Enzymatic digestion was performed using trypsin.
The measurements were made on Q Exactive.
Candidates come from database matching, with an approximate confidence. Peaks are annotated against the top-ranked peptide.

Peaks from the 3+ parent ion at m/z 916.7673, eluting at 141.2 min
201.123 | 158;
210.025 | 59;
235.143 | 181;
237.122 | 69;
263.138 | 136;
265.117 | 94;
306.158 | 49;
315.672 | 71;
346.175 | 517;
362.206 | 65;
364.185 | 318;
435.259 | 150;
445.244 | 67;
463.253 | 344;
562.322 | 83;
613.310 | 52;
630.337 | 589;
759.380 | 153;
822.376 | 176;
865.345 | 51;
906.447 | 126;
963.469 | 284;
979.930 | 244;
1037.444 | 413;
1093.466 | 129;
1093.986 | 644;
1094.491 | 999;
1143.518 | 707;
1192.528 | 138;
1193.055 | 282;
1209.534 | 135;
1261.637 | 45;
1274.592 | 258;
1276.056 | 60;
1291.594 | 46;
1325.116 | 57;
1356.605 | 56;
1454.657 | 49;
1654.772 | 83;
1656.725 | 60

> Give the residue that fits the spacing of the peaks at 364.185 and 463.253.
The residue matching the gap of 99.068 is valine (V), residue mass 99.068.

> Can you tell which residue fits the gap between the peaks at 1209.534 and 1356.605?
The spacing comes out at 147.071. That corresponds to phenylalanine (F), residue mass 147.068.

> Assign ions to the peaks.
306.16 is y2 +MR, 630.34 is y5 +PQV, 315.67 is y5++, 759.38 is y6 +E, 906.45 is y7 +F, 963.47 is y8 +G, 1209.53 is y10 +DM, 1356.61 is y11 +F, 822.38 is y13++ +RM, 979.93 is y16++ +EAD, 1037.44 is y17++ +D, 1093.99 is y18++ +L, 1143.52 is y19++ +V, 1193.06 is y20++ +V, 1274.59 is y21++ +Y, 1325.12 is y22++ +T, 201.12 is b2 +VT, 364.19 is b3 +Y, 463.25 is b4 +V, 562.32 is b5 +V, 1261.64 is b11, 1654.77 is b14 +MFD, 613.31 is y5-NH3, 346.18 is b3-H2O, 445.24 is b4-H2O, 435.26 is a4, 235.14 is int YV-CO, 237.12 is int TY-CO, 263.14 is int YV, 265.12 is int TY, 362.21 is int YVV, 1094.49 is y18++ iso1

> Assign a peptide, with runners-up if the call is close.
VTYVVLDEADRMFDMGFEPQVMR (0.99)